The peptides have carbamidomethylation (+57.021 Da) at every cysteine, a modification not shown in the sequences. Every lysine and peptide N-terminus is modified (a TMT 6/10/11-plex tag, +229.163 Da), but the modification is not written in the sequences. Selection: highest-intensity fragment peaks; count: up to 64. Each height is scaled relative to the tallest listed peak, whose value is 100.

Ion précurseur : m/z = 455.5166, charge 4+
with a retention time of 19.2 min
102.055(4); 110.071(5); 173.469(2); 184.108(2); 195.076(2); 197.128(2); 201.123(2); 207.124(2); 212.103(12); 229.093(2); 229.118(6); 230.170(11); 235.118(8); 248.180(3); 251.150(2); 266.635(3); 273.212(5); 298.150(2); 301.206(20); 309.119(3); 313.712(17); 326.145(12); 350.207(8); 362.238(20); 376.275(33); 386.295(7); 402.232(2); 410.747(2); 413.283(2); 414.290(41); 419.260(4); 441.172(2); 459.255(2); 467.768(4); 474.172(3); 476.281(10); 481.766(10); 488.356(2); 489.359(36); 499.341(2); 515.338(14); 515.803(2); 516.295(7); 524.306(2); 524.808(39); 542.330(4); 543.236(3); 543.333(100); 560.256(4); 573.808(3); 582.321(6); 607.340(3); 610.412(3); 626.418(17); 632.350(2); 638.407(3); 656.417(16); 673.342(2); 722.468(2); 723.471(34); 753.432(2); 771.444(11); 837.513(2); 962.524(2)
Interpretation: ALELDPNNPHIK, probability 0.99
Modifications: only the fixed ones
Formula: C76[13C]8H137N19[15N]2O23
Calculated monoisotopic mass: 1818.0405 Da
Error: -1.8 ppm
Matched intensity: 90%
Organism: Chaetomium thermophilum
Residues the ladder does not order: none
Fragment annotation:
102.055 imm. E
110.071 imm. H
184.108 int PN-CO
201.123 int LD-CO
207.124 int PH-CO
212.103 int PN
229.093 int NN
229.118 int LD
230.170 cleaved tag
235.118 int PH
251.150 int HI
273.212 a1
301.206 b1
313.712 y3²⁺
326.145 int PNN
350.207 y7³⁺
362.238 y4²⁺
376.275 y1
386.295 a2
410.747 y5-NH3²⁺
414.290 b2
419.260 y5²⁺
441.172 int DPNN
467.768 y6-NH3²⁺
476.281 y6²⁺
489.359 y2
515.338 a3
516.295 y7-NH3²⁺
524.808 y7²⁺
543.333 b3
560.256 int PNNPH
573.808 y8-NH3²⁺
582.321 y8²⁺
626.418 y3
638.407 b4-H2O
656.417 b4
673.342 int PNNPHI
723.471 y4
753.432 b5-H2O
771.444 b5
837.513 y5

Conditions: Sample origin: Thermochaetoides thermophila. Sample details: strain: CGMCC 3.17990; material: mycelium; medium: CCM medium; time: 3 days growth; temperature: 30, 50 and 55 °C mixed in one TMT set; fraction: 18. Digestion was done with trypsin. Mass spectrometer: Q Exactive Plus. Fragmentation method: HCD.